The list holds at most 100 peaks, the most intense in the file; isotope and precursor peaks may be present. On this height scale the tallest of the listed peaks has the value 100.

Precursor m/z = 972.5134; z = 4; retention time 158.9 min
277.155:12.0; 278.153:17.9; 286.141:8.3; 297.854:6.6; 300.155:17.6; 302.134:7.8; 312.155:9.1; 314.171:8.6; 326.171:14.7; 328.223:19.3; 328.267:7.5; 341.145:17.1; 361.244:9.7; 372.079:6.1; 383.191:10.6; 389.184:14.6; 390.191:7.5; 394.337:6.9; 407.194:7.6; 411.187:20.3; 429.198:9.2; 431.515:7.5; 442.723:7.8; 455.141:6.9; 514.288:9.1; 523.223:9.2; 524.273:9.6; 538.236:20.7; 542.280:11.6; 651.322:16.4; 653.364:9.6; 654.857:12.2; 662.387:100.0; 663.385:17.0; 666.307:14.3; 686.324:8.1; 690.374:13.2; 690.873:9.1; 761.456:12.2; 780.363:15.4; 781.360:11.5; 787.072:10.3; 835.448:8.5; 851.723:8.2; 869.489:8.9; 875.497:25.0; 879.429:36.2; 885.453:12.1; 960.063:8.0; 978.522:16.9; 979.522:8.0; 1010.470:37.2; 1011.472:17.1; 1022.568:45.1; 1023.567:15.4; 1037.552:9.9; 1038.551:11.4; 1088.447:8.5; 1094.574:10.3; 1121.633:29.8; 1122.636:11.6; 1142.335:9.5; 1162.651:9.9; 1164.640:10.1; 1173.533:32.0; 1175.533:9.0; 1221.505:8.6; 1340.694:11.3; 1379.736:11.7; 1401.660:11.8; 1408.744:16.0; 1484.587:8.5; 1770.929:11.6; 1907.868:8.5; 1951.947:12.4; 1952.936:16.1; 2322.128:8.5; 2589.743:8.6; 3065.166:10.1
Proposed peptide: ELADLLTEAVVDAVLAIAKPNEPIDLYMVEIMEMK, probability 90%
Modified residues: none; Chemical formula: C174H288N38O55S3; Mass error: +4.5 ppm; Bonds covered: 13 of 34; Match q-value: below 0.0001; Protein's organism: Dicentrarchus labrax; Neutral mass: 3886.024 Da
Fragment matches: 278.15 = y(2), 407.19 = y(3), 538.24 = y(4), 651.32 = y(5), 780.36 = y(6), 879.43 = y(7), 1010.47 = y(8), 1173.53 = y(9), 314.17 = b(3), 429.20 = b(4), 542.28 = b(5), 885.45 = b(8), 1340.69 = b(13), 389.18 = y(3)-18, 411.19 = b(4)-18, 524.27 = b(5)-18, 1037.55 = b(10)-18, 514.29 = a(5), 286.14 = internal VDA, 300.16 = internal LAD, 302.13 = internal TEA, 326.17 = internal PID, 328.22 = internal LLT, 341.15 = internal PNE, 523.22 = internal DLYM, 666.31 = internal PNEPID, 390.19 = y(3)-18 isotope, 781.36 = y(6) isotope, 1011.47 = y(8) isotope, 1038.55 = b(10)-18 isotope

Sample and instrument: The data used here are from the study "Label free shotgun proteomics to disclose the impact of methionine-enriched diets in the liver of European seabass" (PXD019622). Sample origin: Dicentrarchus labrax. Conditions of this sample: material: liver; time: 85 days of feeding. Digested with trypsin. Measurements were performed with Q Exactive as the instrument.